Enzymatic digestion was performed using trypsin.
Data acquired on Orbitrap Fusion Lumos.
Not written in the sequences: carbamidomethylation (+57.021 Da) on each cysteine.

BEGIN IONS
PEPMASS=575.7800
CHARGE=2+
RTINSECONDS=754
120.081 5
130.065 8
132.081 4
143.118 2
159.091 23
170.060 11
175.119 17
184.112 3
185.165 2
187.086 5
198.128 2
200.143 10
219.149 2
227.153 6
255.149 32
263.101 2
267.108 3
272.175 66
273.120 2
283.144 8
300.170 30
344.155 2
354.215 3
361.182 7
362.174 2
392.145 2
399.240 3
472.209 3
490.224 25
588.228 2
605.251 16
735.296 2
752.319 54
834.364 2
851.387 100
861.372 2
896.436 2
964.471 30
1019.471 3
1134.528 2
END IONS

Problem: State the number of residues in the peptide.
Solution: Residue count: 9.

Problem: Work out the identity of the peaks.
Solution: 175.12: y1 +R, 361.18: y3 +AD, 490.22: y4 +E, 605.25: y5 +D, 752.32: y6 +F, 851.39: y7 +V, 964.47: y8 +L, 300.17: b2 +WL, 399.24: b3 +V, 273.12: y2-NH3, 344.16: y3-NH3, 472.21: y4-H2O, 588.23: y5-NH3, 735.30: y6-NH3, 834.36: y7-NH3, 272.18: a2, 263.10: internal FD, 392.15: internal FDE, 120.08: F immonium, 159.09: W immonium

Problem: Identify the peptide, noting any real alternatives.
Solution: WLVFDEADR (confidence 99%)

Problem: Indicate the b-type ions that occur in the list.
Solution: b2 and b3.

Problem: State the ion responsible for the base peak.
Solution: Identity of m/z 851.387: y7 - the last 7 residues (VFDEADR), charge 1+.